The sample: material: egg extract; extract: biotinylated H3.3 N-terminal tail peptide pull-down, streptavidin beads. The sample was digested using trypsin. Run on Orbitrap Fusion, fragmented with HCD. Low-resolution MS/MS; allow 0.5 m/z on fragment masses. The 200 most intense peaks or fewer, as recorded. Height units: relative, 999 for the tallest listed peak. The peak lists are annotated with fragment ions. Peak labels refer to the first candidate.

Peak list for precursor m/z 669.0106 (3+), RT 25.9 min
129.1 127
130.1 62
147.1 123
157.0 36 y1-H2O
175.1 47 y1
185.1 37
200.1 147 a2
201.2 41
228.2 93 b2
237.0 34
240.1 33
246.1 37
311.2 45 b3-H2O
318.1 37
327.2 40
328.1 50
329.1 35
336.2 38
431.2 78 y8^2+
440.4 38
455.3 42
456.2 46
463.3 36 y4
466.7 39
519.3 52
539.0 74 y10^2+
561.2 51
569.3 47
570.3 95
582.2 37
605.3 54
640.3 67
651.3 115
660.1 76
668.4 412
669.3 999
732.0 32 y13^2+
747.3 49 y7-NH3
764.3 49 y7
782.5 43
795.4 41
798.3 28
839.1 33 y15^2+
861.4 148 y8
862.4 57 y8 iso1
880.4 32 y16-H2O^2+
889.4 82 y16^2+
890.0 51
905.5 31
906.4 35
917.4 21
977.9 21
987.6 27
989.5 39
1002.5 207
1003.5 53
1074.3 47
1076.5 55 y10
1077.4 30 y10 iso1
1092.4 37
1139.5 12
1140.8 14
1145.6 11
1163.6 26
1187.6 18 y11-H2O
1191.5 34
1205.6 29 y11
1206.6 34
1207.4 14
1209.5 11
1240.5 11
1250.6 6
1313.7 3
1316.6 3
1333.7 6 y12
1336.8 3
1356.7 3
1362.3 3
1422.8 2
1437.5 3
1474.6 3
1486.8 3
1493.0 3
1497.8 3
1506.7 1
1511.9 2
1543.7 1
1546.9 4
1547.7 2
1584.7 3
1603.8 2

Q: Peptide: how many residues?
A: Number of residues: 18.

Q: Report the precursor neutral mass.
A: 2004.010 Da, where the mass equals 3 times (m/z − 1.00728).

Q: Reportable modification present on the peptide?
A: Nope.

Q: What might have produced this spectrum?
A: NLTLTEKENTPSTLNSSR
How sure: 99%
Alternatives: none close

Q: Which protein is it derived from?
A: ribonucleoside-diphosphate reductase (rrm2b.S, Q8AVY2), residues 20 to 37.

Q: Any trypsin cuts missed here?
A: 1 found, after K7.